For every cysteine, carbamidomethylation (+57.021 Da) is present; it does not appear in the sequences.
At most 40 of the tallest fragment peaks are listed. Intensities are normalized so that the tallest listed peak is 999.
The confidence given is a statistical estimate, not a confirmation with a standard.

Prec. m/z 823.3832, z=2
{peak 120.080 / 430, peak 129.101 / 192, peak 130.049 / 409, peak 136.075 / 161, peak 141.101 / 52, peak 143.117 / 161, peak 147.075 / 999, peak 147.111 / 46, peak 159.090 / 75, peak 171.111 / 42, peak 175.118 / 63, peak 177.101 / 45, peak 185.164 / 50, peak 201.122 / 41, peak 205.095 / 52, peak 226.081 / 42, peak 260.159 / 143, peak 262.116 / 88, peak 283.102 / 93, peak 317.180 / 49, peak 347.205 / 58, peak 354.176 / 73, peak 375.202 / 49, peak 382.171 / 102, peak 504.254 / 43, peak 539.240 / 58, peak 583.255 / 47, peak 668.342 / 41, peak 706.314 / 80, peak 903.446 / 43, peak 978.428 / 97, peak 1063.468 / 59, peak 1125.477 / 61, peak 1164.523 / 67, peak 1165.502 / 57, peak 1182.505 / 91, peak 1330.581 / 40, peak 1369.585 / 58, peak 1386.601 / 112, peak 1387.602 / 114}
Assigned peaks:
| m/z | ion |
|---|---|
| 147.075 | y1 |
| 260.159 | y2 |
| 317.180 | y3 |
| 668.342 | y6 |
| 504.254 | b4 |
| 706.314 | b6 |
| 978.428 | b9 |
| 1125.477 | b10 |
| 1182.505 | b11 |
| 1386.601 | b13 |
| 130.049 | y1-NH3 |
| 1165.502 | b11-NH3 |
| 583.255 | b11-NH3 2+ |
| 1369.585 | b13-NH3 |
| 143.117 | int. GI-CO |
| 171.111 | int. GI |
| 177.101 | int. FG-CO |
| 205.095 | int. FG |
| 262.116 | int. NF |
| 375.202 | int. GFGI |
| 120.080 | immonium F |
| 1387.602 | b13 M+1 |
Top candidate: KNNFSDTGNFGFGIQ
Match probability: 0.99
Close rivals: -
Modifications: none
Formula: C73H104N20O24
Theoretical neutral mass: 1644.7532 Da
Intensity explained: 71%
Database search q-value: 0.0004
Protein: Large ribosomal subunit protein uL5 (RPL11, P62913)
Location: 96-110
Precursor neutral mass: 1644.752 Da
Peptide ends: one end was not made by the enzyme

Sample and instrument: The sample was obtained from Homo sapiens. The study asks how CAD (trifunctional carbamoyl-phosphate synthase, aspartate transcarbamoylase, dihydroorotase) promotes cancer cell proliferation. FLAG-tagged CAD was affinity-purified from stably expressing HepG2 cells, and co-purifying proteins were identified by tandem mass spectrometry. The sample: strain: HepG2; material: cell lysate; genotype: stable expression of FLAG-tagged CAD; treatment: pull-down with bait FLAG-CAD; extract: anti-FLAG M2 affinity purification, on-bead tryptic digest. Protease used: trypsin. Measured on Q Exactive (HCD).